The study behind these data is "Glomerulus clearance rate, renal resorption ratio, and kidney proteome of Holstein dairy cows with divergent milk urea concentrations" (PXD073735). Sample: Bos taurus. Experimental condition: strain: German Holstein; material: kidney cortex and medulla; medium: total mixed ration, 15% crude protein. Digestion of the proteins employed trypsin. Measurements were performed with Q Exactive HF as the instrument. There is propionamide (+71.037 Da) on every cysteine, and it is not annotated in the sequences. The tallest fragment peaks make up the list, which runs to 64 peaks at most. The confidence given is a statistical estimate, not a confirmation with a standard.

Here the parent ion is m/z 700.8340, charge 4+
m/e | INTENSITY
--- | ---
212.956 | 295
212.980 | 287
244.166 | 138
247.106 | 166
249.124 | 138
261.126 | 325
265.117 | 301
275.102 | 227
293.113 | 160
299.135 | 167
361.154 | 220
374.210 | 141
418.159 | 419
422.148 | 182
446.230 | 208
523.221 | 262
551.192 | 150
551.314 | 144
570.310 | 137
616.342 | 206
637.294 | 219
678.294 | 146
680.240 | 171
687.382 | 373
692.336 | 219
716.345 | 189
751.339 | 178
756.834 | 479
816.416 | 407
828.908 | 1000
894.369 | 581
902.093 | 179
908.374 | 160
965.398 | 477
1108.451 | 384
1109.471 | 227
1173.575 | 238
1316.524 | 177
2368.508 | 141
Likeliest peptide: PSTGEVYCHVPNSGKEEVEAAVEAAR (90%)
PTMs: only the fixed ones; Mass error: -2.3 ppm; Intensity explained: 31%; Cleavages seen: 9 of 25; From protein: 2-aminomuconic semialdehyde dehydrogenase (ALDH8A1, A0A140T874); Residues: 30-55; Taxon: Bos taurus
Ions assigned: 828.91 -> y(16)(2+), 816.42 -> y(8), 687.38 -> y(7), 523.22 -> b(9)(2+), 1173.58 -> y(11), 446.23 -> y(4), 616.34 -> y(6), 299.14 -> internal PNS, 908.37 -> b(8), 678.29 -> b(12)(2+)